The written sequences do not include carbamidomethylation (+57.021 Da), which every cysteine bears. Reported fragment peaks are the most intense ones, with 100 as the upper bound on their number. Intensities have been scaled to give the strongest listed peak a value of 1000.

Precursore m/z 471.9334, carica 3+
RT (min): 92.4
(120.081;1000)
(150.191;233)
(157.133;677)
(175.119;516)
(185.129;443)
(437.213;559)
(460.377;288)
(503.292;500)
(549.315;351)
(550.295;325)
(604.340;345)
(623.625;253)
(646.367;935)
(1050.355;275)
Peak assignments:
imm F: 120.081
b4: 437.213
y1: 175.119
y5: 503.292
y6: 604.340
b5: 550.295
ID: HADILLFTGAVTR
How sure: 0.90
Molecular formula: C64H104N18O18
Monoisotopic mass: 1412.7776 Da
Error: +0.5 ppm
Bonds covered: 5 of 12
From protein: Hydrogenase-4 component I (hyfI, B4EXB9)
Protein's organism: Proteus mirabilis
Precursor neutral mass: 1412.778 Da

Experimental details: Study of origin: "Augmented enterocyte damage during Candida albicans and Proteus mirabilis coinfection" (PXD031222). Species in the dataset: Candida albicans and Proteus mirabilis HI4320. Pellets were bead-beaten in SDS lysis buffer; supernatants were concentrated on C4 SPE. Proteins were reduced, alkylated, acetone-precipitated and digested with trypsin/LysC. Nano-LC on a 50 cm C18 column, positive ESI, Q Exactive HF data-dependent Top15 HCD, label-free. Recorded for this sample: strain: HI4320; medium: KBM cell culture medium; treatment: none (unconditioned medium); time: 5 h. The digest was prepared with trypsin. For these measurements the instrument was Q Exactive HF.